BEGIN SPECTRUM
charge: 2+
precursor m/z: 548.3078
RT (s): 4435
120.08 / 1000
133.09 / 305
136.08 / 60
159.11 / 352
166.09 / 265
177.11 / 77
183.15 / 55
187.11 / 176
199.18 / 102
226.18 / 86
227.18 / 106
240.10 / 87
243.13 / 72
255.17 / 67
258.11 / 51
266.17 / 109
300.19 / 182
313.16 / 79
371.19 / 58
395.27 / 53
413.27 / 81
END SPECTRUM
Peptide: SVLLLEQFF [almost certain]
Formula: C54H82N10O14
Calculated mass: 1094.6012 Da
Precursor mass error: -0.1 ppm
Cleavages seen: 5 of 8
Observed mass: 1094.601 Da
Cleavage: one end was not made by the enzyme
Order not shown by the fragments: S1-V2, L5-Q7
Labelled peaks:
| m/z | ion |
|---|---|
| 166.09 | y1 +F |
| 313.16 | y2 +F |
| 187.11 | b2 +SV |
| 300.19 | b3 +L |
| 413.27 | b4 +L |
| 395.27 | b4-H2O |
| 159.11 | a2 |
| 199.18 | int(LL-CO) |
| 227.18 | int(LL) |
| 240.10 | int(EQ-H2O) |
| 243.13 | int(LE) |
| 258.11 | int(EQ) |
| 371.19 | int(LEQ) |
| 120.08 | Imm-F |

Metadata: The biological material was derived from Mus musculus. Experimental condition: material: kidney mitochondrial membranes; genotype: wild type; health: healthy; time: age 4-5 weeks. The digestion used trypsin. Instrument used: Q Exactive HF. Fragmentation used: HCD.